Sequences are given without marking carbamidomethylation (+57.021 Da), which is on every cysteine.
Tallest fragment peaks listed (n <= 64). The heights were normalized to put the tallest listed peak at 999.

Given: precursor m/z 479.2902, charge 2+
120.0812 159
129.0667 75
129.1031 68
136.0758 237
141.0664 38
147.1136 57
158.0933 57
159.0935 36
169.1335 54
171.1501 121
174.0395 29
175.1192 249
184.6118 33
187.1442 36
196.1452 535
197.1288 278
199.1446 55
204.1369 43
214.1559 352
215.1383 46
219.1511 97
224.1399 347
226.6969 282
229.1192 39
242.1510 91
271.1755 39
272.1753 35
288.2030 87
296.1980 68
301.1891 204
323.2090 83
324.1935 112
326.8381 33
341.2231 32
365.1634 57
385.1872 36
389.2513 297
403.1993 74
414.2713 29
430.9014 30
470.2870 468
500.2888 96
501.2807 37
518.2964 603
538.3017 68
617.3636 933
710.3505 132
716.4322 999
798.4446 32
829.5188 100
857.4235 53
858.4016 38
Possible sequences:
1) QLVVETIR, confident, 99%
Modifications: none | Molecular formula: C42H76N12O13 | Error: +0.4 ppm | Cleavages seen: 7 of 7 | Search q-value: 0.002 | From protein: Histone H1.10 (H1-10, Q92522) | Position in protein: 50-57 | Order not fixed by the main ion series: none
Matched peaks:
* 158.0933 = y1-NH3+
* 171.1501 = int VV-CO
* 175.1192 = y1+
* 187.1442 = int TI-CO
* 197.1288 = int TI-H2O
* 199.1446 = int VV
* 214.1559 = a2+
* 215.1383 = int TI
* 224.1399 = b2-H2O+
* 229.1192 = int VE
* 242.1510 = b2+
* 271.1755 = y2-NH3+
* 288.2030 = y2+
* 323.2090 = b3-H2O+
* 324.1935 = b3-NH3+
* 341.2231 = b3+
* 389.2513 = y3+
* 470.2870 = precursor-H2O++
* 500.2888 = y4-H2O+
* 518.2964 = y4+
* 617.3636 = y5+
* 716.4322 = y6+
* 829.5188 = y7+

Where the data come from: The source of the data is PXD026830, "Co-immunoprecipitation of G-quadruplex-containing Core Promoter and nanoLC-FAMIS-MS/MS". This sample is of Homo sapiens origin. The sample: strain: HEK293T; material: nuclear extract; extract: pull-down with biotinylated G4-containing core promoter DNA; treatment: vehicle (DMSO). Cleaved with trypsin. Tandem mass spectra were obtained on Orbitrap Exploris 480 by means of HCD fragmentation.